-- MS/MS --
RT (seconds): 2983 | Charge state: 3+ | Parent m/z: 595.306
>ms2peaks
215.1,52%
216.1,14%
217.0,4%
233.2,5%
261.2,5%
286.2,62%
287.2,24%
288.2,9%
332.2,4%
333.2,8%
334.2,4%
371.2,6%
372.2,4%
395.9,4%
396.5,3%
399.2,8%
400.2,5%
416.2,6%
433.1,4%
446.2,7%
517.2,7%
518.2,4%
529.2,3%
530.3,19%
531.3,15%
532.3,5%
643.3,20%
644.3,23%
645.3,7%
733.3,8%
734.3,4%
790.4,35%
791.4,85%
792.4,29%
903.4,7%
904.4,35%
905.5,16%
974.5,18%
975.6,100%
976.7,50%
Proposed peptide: GLYGLASANGFSEAITGR, 0.90
Modified residues: none | Calculated monoisotopic mass: 1782.8901 Da | Share of listed intensity explained: 13% | Bond coverage: 3 of 17 | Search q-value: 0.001 | Protein: Toxin YqcG (yqcG, P45942) | Protein positions: 354-371 | Taxon: Bacillus subtilis | Precursor neutral mass: 1782.896 Da | Residues the ladder does not order: G1-G10, F11-A14, T16-R18
Matched peaks:
* 333.2 = y3
* 446.2 = y4
* 644.3 = b7-H2O
* 645.3 = b7-H2O isotope
* 904.4 = b10
* 905.5 = b10 isotope

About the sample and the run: In terms of species, the sample is from Bacillus subtilis subsp. subtilis NCIB 3610 = ATCC 6051 = DSM 10. Sample details: strain: NCIB 3610; material: pellicle biofilm cells; time: 32 h. The protease used was trypsin. Fragmentation was carried out by HCD. The fragment scans are low resolution (about ±0.5 m/z).